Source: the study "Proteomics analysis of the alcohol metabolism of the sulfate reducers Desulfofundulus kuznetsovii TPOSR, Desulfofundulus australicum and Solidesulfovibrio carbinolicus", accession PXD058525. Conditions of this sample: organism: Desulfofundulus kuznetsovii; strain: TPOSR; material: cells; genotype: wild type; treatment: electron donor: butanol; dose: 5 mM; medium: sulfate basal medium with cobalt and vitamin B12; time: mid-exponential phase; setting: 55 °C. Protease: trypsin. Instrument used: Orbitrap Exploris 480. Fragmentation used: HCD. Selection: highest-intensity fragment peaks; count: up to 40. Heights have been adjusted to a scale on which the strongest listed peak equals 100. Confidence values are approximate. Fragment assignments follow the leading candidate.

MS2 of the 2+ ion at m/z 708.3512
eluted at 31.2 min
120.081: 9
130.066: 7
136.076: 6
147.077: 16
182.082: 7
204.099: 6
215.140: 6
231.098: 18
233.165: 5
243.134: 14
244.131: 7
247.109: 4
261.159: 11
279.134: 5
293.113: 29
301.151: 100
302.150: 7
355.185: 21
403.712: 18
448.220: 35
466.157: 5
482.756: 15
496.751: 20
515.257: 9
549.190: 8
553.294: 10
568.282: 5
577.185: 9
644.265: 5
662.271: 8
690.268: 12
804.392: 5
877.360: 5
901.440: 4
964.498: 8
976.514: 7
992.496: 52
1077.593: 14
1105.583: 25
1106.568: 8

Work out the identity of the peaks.
ion	m/z
y1 +Y	182.082
y6	804.392
y7 +P	901.440
b5	515.257
b7^2 +PP	355.185
b8^2 +P	403.712
b9 +W	992.496
b9^2	496.751
b10 +L	1105.583
b10^2	553.294
y2-18	293.113
a9	964.498
imm Y	136.076

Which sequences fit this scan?
AADRTPPPWLEY [0.99]

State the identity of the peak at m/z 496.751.
That peak, m/z 496.751, is b9^2: the first 9 residues (AADRTPPPW), charge 2+.

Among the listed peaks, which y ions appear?
y1, y6 and y7.

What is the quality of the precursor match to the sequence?
Theory gives m/z 708.3513; the error is then -0.2 ppm.